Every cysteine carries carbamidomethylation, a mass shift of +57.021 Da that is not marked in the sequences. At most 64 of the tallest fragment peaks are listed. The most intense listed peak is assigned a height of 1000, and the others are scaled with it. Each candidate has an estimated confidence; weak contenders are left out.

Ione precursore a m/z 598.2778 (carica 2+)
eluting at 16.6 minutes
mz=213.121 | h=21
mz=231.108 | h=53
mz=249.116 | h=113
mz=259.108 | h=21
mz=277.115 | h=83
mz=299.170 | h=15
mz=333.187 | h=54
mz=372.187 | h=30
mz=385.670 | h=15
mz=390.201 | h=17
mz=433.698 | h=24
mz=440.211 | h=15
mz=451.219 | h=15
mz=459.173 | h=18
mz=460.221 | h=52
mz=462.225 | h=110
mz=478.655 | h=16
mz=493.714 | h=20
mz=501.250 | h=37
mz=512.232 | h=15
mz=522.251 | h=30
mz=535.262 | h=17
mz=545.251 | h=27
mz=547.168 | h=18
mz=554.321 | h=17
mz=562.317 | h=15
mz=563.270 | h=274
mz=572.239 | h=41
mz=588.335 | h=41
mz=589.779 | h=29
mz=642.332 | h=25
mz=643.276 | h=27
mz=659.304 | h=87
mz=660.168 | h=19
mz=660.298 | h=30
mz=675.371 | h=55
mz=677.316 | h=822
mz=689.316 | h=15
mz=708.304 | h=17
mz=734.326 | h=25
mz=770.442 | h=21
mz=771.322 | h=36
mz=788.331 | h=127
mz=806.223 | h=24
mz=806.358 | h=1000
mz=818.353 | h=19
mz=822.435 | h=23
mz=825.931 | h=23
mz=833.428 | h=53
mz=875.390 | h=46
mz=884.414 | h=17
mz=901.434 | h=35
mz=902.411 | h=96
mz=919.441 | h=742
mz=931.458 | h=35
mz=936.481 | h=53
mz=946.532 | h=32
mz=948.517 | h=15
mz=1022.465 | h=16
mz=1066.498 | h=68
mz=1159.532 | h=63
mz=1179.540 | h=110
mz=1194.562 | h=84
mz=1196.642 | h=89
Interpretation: EFLENTETGR
Estimated confidence: 99%
Lower-ranked matches: none found
Modifications: none
Share of listed intensity explained: 74%
Cleavages seen: 7 of 9
Measured neutral mass: 1194.541 Da
Identified fragments: 806.36 (y7); 677.32 (y6); 919.44 (y8); 563.27 (y5); 788.33 (y7-H2O); 249.12 (a2); 462.23 (y4); 902.41 (y8-NH3); 659.30 (y6-H2O); 277.12 (b2); 1066.50 (y9); 333.19 (y3); 460.22 (y8++); 901.43 (y8-H2O); 660.30 (y6-NH3); 372.19 (b3-H2O); 545.25 (y5-H2O); 734.33 (b6); 259.11 (b2-H2O); 390.20 (b3); 451.22 (y8-H2O++)

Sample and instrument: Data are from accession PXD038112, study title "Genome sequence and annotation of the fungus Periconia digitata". The sample derives from Periconia digitata. Conditions of this sample: strain: Y3 (CNCM I-4278); material: mycelium. The proteins had been digested by trypsin. Spectra were acquired on timsTOF Pro.